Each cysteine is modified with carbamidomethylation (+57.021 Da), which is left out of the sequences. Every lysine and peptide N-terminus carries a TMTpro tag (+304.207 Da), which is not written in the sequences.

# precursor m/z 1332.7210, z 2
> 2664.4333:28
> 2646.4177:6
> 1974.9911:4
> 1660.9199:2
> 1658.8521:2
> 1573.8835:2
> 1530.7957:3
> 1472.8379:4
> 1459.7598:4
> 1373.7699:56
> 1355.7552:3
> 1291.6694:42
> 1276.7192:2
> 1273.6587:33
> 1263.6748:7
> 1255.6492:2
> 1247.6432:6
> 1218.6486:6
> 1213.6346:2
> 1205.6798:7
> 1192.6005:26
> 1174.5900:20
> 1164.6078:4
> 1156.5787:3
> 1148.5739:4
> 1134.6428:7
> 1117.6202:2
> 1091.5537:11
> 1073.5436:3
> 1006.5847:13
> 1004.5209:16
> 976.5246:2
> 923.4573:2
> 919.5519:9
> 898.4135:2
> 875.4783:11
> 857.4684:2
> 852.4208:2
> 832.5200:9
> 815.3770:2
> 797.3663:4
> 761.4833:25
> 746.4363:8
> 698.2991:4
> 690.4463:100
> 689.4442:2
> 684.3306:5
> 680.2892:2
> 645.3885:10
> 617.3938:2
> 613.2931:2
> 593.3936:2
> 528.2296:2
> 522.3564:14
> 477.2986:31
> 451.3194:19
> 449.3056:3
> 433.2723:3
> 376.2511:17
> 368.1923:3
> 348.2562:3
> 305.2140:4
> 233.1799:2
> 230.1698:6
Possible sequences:
#1 ATPATEESTVPAAQSSAAPAAK (99%)
Mods: only the fixed ones; Chemical formula: C102[13C]14H192N26[15N]4O40; Monoisotopic mass: 2663.4263 Da; Precursor mass error: +0.4 ppm; Bond coverage: 20 of 21; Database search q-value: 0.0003; Protein's organism: Rattus norvegicus; Observed mass: 2663.427 Da
Peak annotations:
y1	451.3194
y2	522.3564
y3	593.3936
y4	690.4463
y5	761.4833
y6	832.5200
y7	919.5519
y8	1006.5847
y9	1134.6428
y10	1205.6798
y11	1276.7192
y12	1373.7699
y13	1472.8379
y14	1573.8835
y15	1660.9199
b1	376.2511
b2	477.2986
b4	645.3885
b5	746.4363
b6	875.4783
b7	1004.5209
b8	1091.5537
b9	1192.6005
b10	1291.6694
b12	1459.7598
b13	1530.7957
b14	1658.8521
b18	1974.9911
y9-NH3	1117.6202
y12-H2O	1355.7552
b6-H2O	857.4684
b8-H2O	1073.5436
b9-H2O	1174.5900
b10-H2O	1273.6587
a1	348.2562
a2	449.3056
a4	617.3938
a7	976.5246
a9	1164.6078
a10	1263.6748
precursor	2664.4333
int(PAAQ)	368.1923
int(PATEE)	528.2296
tag ion	305.2140

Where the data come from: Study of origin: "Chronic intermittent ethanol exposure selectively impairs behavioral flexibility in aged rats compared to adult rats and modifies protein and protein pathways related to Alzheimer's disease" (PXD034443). The sample analysed here came from Rattus norvegicus. Experimental condition: material: hippocampus; time: young adult (8 weeks old at start); tmt mix: ethanol gavage and water gavage rats; fraction: 18. Peptides were generated by digestion with trypsin. The instrument was Q Exactive HF.